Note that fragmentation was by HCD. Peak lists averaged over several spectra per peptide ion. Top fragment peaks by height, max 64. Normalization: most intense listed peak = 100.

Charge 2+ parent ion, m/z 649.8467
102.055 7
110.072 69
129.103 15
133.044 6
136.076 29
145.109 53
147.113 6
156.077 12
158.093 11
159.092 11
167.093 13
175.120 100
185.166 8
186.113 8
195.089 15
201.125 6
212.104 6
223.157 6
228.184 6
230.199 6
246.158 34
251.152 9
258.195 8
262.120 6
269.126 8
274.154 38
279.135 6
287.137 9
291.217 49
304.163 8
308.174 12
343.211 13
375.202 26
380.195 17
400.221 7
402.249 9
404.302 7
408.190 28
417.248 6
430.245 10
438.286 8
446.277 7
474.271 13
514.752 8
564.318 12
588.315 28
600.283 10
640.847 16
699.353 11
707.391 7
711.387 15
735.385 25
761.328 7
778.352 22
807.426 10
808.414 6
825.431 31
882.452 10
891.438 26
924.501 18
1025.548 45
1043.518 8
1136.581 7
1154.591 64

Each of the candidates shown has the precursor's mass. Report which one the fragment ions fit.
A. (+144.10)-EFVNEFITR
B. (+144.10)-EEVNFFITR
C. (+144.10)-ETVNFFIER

(+144.10)-ETVNFFIER, listed as C. Per candidate, the matched b and y ions number 3 for A, 3 for B and 14 for C.

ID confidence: 0.99
Annotated peaks:
m/z 102.055: immonium E
m/z 145.109: cleaved tag
m/z 158.093: y1-17
m/z 175.120: y1
m/z 201.125: int. TV
m/z 246.158: a1
m/z 262.120: int. NF
m/z 274.154: b1
m/z 287.137: y2-17
m/z 304.163: y2
m/z 375.202: b2
m/z 400.221: y3-17
m/z 417.248: y3
m/z 446.277: a3
m/z 474.271: b3
m/z 564.318: y4
m/z 588.315: b4
m/z 640.847: prec-18(2+)
m/z 707.391: a5
m/z 711.387: y5
m/z 735.385: b5
m/z 807.426: y6-18
m/z 825.431: y6
m/z 882.452: b6
m/z 924.501: y7
m/z 1025.548: y8